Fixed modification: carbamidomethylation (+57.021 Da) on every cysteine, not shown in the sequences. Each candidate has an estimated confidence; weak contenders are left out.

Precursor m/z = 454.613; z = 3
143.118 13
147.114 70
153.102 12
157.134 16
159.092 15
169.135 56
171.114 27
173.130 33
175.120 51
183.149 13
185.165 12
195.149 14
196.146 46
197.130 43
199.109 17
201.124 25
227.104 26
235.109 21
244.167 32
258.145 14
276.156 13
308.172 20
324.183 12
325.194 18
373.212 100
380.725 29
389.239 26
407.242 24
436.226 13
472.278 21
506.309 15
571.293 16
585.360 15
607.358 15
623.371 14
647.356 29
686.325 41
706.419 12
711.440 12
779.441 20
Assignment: [+42.0106]-KLSIVGHLVPEK
Conf.: 85%
Runners-up: other - 15%
Molecular formula: C63H108N16O17; Bond coverage: 7 of 11; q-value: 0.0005; Order not fixed by the main ion series: L2-V5, G6-H7
Assigned peaks: 373.212 is y3 | 147.114 is y1 | 380.725 is b7-NH3++ | 171.114 is b1 | 389.239 is b7++ | 407.242 is int(IVGH) | 472.278 is y4 | 779.441 is y7 | 308.172 is int(GHL) | 585.360 is y5 | 623.371 is b6-NH3 | 258.145 is y2-H2O | 143.118 is a1 | 276.156 is y2

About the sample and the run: Sampled organism(s): Bombyx mori. Experimental condition: material: whole animal; time: egg, freshly laid (white); stage: egg. The proteins were cleaved with trypsin. These are HCD spectra acquired on Orbitrap Exploris 480.